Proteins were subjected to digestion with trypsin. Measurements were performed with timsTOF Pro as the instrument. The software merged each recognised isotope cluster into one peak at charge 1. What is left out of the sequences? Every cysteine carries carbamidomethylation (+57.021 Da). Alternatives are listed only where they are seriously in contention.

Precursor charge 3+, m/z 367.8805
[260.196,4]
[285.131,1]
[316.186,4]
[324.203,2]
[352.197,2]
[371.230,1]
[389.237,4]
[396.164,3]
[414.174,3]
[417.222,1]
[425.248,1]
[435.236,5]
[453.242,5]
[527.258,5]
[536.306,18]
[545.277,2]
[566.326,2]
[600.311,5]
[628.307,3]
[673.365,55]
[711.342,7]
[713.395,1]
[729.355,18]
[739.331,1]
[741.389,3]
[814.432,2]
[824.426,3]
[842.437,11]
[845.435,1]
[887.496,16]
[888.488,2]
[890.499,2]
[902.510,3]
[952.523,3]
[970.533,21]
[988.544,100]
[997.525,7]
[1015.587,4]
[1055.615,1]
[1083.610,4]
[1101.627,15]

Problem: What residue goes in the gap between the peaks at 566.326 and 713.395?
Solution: They sit 147.069 apart, and that matches phenylalanine (F) (residue mass 147.068).

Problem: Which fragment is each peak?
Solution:
260.196 y2 +LK
389.237 y3 +E
536.306 y4 +F
673.365 y5 +H
887.496 y6 +K[hydroxyisobutyryl]
988.544 y7 +T
566.326 b4
713.395 b5 +F
842.437 b6 +E
371.230 y3-H2O
970.533 y7-H2O
824.426 b6-H2O
1101.627 precursor
285.131 internal HF
316.186 internal TK[hydroxyisobutyryl]
324.203 internal K[hydroxyisobutyryl]H-CO
352.197 internal K[hydroxyisobutyryl]H
396.164 internal HFE-H2O
414.174 internal HFE
435.236 internal TK[hydroxyisobutyryl]H-H2O
453.242 internal TK[hydroxyisobutyryl]H
527.258 internal HFEL
600.311 internal TK[hydroxyisobutyryl]HF
628.307 internal K[hydroxyisobutyryl]HFE

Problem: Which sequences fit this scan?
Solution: ITK[hydroxyisobutyryl]HFELK 90%

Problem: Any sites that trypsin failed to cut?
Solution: The peptide contains none.

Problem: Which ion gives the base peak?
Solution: The ion y7 accounts for m/z 988.544: the last 7 residues (TKHFELK), charge 1+.